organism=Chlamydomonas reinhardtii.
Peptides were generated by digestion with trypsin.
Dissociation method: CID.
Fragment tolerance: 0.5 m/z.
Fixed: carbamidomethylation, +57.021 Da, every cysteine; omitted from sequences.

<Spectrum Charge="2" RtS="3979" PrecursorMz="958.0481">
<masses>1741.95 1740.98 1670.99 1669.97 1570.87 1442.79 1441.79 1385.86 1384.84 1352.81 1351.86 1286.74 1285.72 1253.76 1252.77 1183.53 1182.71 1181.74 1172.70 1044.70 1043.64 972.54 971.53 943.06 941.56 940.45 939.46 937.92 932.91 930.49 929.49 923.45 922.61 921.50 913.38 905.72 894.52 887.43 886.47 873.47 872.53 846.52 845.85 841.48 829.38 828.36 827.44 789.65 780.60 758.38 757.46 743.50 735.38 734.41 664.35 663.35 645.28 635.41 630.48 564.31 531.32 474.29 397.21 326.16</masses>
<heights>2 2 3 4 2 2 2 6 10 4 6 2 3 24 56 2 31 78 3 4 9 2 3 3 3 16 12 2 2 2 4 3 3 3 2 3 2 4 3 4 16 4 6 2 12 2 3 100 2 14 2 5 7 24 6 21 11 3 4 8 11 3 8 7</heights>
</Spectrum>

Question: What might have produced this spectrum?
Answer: (-17.03)-QLLPEVAPLVELVGEVAR
Reliability: secure, 99%

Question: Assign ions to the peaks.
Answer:
474.29: y4
531.32: y5
564.31: b5
630.48: y6
635.41: a6
645.28: b6-18
663.35: b6
664.35: b6 13C
734.41: b7
735.38: b7 13C
743.50: y7
789.65: y15(2+)
872.53: y8
873.47: y8 13C
971.53: y9
972.54: y9 13C
1043.64: b10
1044.70: b10 13C
1172.70: b11
1181.74: y11
1182.71: y11 13C
1252.77: y12
1253.76: y12 13C
1285.72: b12
1286.74: b12 13C
1351.86: y13
1352.81: y13 13C
1384.84: b13
1385.86: b13 13C
1441.79: b14
1442.79: b14 13C
1570.87: b15
1669.97: b16
1670.99: b16 13C
1740.98: b17
1741.95: b17 13C

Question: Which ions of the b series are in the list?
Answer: b5, b6, b7, b10, b11, b12, b13, b14, b15, b16 and b17.

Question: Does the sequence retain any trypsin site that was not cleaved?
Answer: Zero missed sites.

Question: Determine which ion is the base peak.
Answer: The ion y15(2+) accounts for m/z 789.65: the last 15 residues (PEVAPLVELVGEVAR), charge 2+.